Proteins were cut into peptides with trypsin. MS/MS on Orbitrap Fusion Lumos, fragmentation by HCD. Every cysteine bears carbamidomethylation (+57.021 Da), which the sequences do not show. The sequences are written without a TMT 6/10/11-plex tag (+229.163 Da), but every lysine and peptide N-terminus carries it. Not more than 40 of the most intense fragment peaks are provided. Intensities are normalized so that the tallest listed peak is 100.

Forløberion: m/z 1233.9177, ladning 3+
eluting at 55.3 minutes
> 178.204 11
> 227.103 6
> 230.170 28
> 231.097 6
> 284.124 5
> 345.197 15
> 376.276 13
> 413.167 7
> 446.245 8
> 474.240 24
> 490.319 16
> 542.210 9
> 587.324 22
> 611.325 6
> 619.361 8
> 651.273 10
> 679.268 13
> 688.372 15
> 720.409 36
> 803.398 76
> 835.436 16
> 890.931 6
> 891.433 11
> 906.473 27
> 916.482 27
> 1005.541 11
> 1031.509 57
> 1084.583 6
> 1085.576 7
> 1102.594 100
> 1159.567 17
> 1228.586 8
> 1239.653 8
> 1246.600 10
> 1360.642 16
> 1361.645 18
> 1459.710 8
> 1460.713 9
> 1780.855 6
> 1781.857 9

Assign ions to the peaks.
[(376.276, "y1"), (490.319, "y2"), (619.361, "y3"), (720.409, "y4"), (835.436, "y5"), (906.473, "y6"), (1005.541, "y7"), (1102.594, "y8"), (1239.653, "y9"), (1780.855, "y14"), (890.931, "y14 2+"), (345.197, "b1"), (474.240, "b2"), (587.324, "b3"), (688.372, "b4"), (803.398, "b5"), (916.482, "b6"), (1031.509, "b7"), (1159.567, "b8"), (1246.600, "b9"), (1360.642, "b10"), (1459.710, "b11"), (1084.583, "y8-H2O"), (1085.576, "y8-NH3"), (611.325, "y9-H2O 2+"), (1228.586, "b9-H2O"), (446.245, "a2"), (227.103, "internal PE"), (231.097, "internal TE"), (284.124, "internal PEG"), (413.167, "internal PEGE"), (542.210, "internal PEGEE"), (679.268, "internal PEGEEH"), (230.170, "cleaved tag"), (891.433, "y14 2+ iso1"), (1361.645, "b10 iso1"), (1460.713, "b11 iso1"), (1781.857, "y14 iso1")]

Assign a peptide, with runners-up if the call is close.
DELTDLDQSNVTEETPEGEEHPVADTENK (confidence 0.99)

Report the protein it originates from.
Isoform 2 of SERPINE1 mRNA-binding protein 1 (Serbp1, Q9CY58-2), residues 229 to 257 (other genes whose proteins hold it: 1).

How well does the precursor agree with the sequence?
The error is -0.3 ppm, given a calculated m/z of 1233.9181.

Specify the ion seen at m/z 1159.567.
It is b8 at m/z 1159.567: the first 8 residues (DELTDLDQ), charge 1+.

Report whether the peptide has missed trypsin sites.
No.